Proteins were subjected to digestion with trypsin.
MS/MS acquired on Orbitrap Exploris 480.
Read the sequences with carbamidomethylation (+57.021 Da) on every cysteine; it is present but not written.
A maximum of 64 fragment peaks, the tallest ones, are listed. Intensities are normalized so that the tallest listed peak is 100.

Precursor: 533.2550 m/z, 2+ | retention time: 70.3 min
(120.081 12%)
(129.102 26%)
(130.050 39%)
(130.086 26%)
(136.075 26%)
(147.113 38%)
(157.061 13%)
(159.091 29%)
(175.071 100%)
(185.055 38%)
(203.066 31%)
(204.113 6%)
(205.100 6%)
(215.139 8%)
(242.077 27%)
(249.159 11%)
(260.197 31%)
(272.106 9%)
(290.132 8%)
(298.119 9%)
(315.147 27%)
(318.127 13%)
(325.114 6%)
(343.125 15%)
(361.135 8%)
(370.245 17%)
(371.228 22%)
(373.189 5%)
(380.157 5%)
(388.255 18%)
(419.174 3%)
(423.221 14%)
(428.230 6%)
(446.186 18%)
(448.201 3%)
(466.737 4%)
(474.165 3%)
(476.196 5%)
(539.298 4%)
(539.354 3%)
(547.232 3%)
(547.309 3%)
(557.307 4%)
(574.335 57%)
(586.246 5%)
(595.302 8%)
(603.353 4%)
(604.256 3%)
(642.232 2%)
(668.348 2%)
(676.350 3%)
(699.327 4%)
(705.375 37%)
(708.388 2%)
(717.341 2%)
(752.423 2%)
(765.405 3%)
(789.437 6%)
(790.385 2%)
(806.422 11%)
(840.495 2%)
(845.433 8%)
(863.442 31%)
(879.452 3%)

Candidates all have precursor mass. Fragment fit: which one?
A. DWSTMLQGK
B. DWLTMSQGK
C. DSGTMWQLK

C: DSGTMWQLK.

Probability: 0.99
What each peak is: 147.113 y1, 260.197 y2, 388.255 y3, 574.335 y4, 705.375 y5, 806.422 y6, 863.442 y7, 203.066 b2, 361.135 b4, 129.102 y1-H2O, 130.086 y1-NH3, 370.245 y3-H2O, 371.228 y3-NH3, 557.307 y4-NH3, 845.433 y7-H2O, 423.221 y7-H2O++, 466.737 y8-H2O++, 185.055 b2-H2O, 242.077 b3-H2O, 343.125 b4-H2O, 474.165 b5-H2O, 175.071 a2, 290.132 MW-CO internal, 315.147 WQ internal, 318.127 MW internal, 419.174 TMW internal, 428.230 WQL internal, 446.186 MWQ internal, 476.196 GTMW internal, 547.232 TMWQ internal, 159.091 immonium W